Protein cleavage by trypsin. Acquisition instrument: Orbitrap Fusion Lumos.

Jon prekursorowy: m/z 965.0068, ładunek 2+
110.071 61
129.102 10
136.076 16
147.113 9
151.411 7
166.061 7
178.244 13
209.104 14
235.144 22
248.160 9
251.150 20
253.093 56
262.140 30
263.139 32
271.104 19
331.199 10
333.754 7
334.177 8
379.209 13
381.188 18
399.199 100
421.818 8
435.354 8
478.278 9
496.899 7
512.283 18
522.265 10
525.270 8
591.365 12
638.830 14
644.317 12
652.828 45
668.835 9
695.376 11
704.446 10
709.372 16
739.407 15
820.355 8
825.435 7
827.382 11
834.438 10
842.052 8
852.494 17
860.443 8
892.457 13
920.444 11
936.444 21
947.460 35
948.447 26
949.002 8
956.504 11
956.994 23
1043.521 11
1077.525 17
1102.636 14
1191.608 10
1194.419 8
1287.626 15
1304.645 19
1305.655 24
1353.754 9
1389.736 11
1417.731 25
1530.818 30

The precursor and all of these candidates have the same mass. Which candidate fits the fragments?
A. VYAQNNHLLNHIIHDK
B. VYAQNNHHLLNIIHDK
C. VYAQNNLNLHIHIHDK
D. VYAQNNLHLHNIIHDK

B, which is VYAQNNHHLLNIIHDK. Matching b and y ions: 15 for A, 17 for B, 11 for C and 14 for D.

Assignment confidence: 0.99
Fragment assignments: 110.07 [imm(H)] | 129.10 [y1-18] | 136.08 [imm(Y)] | 147.11 [y1] | 235.14 [a2] | 251.15 [int. HL] | 253.09 [int. HD] | 262.14 [y2] | 263.14 [b2] | 334.18 [b3] | 381.19 [y3-18] | 399.20 [y3] | 478.28 [int. HLLN] | 512.28 [y4] | 644.32 [b11-17^2] | 652.83 [b11^2] | 709.37 [b12^2] | 739.41 [y6] | 825.44 [b14-18^2] | 827.38 [b7] | 834.44 [b14^2] | 852.49 [y7] | 956.50 [precursor-17^2] | 1077.53 [b9] | 1102.64 [y9] | 1287.63 [b11-17] | 1304.65 [b11] | 1305.66 [b11 iso1] | 1389.74 [a12] | 1417.73 [b12] | 1530.82 [b13]